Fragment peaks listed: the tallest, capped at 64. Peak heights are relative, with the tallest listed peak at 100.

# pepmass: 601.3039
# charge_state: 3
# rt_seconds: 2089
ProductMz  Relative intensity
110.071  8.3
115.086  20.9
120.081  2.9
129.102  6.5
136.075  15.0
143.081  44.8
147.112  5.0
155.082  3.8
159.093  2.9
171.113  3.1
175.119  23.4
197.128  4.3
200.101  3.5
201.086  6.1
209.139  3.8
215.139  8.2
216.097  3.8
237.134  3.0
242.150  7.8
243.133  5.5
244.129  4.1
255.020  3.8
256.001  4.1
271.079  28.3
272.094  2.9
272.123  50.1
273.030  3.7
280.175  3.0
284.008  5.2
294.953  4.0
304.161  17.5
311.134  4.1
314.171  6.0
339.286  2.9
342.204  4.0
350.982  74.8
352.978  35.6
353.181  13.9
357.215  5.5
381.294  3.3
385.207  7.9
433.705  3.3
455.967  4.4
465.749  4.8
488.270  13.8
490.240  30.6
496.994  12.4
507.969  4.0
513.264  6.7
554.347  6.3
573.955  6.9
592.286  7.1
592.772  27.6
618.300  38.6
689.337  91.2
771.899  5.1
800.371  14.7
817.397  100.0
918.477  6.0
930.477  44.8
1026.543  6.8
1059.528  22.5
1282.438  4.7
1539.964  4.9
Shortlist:
* SQASARAAELQAQWER - 0.99
Mods: none
Formula: C75H120N26O26
Intensity explained: 59%
Bond coverage: 9 of 15
Source protein: Spectrin beta chain, non-erythrocytic 2 (SPTBN2, O15020)
Protein's organism: Homo sapiens
Measured neutral mass: 1800.890 Da
Stretches of unproven order: S1-Q2, A3-A8
Ions assigned: 817.397 -> y6, 689.337 -> y5, 272.123 -> internal-AAE, 930.477 -> y7, 143.081 -> internal-AA, 618.300 -> y4, 490.240 -> y3, 175.119 -> y1, 1059.528 -> y8, 115.086 -> internal-AA-CO, 304.161 -> y2, 800.371 -> y6-NH3, 215.139 -> internal-EL-CO, 385.207 -> internal-AAEL, 242.150 -> internal-LQ, 201.086 -> internal-AE, 314.171 -> internal-AEL, 243.133 -> internal-EL, 465.749 -> y7^2+, 216.097 -> b2, 200.101 -> internal-QA, 159.093 -> imm(W)

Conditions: The analysed material came from Homo sapiens. Peptides were fragmented with HCD.